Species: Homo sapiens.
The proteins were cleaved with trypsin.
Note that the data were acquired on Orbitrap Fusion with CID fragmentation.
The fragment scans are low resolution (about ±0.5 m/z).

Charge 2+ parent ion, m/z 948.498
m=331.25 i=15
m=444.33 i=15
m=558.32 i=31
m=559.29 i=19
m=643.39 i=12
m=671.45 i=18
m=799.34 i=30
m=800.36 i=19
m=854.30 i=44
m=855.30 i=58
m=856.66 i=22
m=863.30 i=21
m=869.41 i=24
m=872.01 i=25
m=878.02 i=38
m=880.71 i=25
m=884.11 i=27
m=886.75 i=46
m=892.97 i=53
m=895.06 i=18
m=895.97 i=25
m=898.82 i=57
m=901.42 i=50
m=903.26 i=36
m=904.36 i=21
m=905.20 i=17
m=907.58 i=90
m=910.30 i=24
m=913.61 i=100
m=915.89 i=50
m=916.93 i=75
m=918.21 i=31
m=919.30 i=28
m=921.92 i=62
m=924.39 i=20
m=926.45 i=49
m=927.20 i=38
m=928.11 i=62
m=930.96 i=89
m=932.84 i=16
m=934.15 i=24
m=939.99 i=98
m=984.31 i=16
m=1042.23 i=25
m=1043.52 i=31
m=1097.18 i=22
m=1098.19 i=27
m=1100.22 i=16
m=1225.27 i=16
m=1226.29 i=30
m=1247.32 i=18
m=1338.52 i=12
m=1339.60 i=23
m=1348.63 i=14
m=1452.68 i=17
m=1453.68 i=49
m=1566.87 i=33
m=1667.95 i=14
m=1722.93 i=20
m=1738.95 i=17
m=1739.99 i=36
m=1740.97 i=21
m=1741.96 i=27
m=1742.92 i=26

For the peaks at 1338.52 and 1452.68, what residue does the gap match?
The spacing of 114.16 matches asparagine (N), whose residue mass is 114.04.

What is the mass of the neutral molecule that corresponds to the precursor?
(m/z − 1.00728) × 2 = 1894.981 Da.

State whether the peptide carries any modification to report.
Yes, as follows: a TMT 6/10/11-plex tag on the N-terminus and carbamidomethylation on C11.

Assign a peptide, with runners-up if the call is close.
(tmt)-TINLQNEGFTC(cam)TIR [0.99]

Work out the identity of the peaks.
* 331.25 = b1
* 444.33 = b2
* 558.32 = b3
* 643.39 = a4
* 671.45 = b4
* 799.34 = b5
* 800.36 = b5 isotope
* 854.30 = y7
* 913.61 = b6
* 1338.52 = y11
* 1452.68 = y12

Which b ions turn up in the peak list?
b1, b2, b3, b4, b5 and b6.

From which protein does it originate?
Teneurin-4 (TENM4, Q6N022), residues 2043 to 2056.

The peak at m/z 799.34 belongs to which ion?
m/z 799.34 is assigned as b5, that is, the first 5 residues (TINLQ), charge 1+.